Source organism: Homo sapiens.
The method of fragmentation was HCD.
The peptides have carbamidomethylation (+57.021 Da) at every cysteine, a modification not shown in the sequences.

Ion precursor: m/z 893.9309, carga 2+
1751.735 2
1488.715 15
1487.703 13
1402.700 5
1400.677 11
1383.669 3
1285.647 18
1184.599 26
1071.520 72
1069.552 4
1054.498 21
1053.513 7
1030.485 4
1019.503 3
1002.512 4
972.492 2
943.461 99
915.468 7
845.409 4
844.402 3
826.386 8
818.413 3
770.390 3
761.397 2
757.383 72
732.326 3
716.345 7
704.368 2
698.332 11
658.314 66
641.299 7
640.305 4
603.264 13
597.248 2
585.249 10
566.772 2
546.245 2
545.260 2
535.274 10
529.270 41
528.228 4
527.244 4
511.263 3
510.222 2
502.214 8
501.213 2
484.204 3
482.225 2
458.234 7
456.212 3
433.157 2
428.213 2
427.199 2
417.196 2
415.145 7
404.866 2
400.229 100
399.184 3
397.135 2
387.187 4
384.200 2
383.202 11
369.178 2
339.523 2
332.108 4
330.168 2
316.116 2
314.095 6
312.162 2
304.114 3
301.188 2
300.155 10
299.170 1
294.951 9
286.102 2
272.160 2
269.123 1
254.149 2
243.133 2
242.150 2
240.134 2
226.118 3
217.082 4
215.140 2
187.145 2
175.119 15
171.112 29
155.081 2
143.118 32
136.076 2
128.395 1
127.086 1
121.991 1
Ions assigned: a2 143.118, b2 171.112, y1 175.119, int. TL-CO 187.145, int. TL 215.140, int. ES 217.082, int. PQ 226.118, int. LQ 242.150, int. LE 243.133, a3 272.160, int. SDT-H2O 286.102, b3 300.155, int. SDT 304.114, int. ESD-H2O 314.095, int. LES 330.168, int. ESD 332.108, b4-H2O 369.178, y3-NH3 383.202, b4 387.187, y3 400.229, int. SDTL 417.196, int. ESDT 433.157, b5-H2O 484.204, b5 502.214, y4-H2O 511.263, y4 529.270, b6-H2O 585.249, b6 603.264, y5-H2O 640.305, y5 658.314, b7-H2O 698.332, b7 716.345, y6 757.383, b8-H2O 826.386, b8 844.402, b8 13C 845.409, y7 943.461, b9 1030.485, y8-H2O 1053.513, y8-NH3 1054.498, y8 1071.520, y9 1184.599, y10 1285.647, y11 1400.677, y12 1487.703, y12 13C 1488.715
Ranked matches:
1) GLESDTLQWVEEPQR, probability 99%
Precursor error: -3.4 ppm
Cleavages seen: 12 of 14
Source protein: C-type lectin domain family 14 member A (CLEC14A, Q86T13)
Measured neutral mass: 1785.847 Da
Residues whose order the peaks leave open: G1-L2, P13-Q14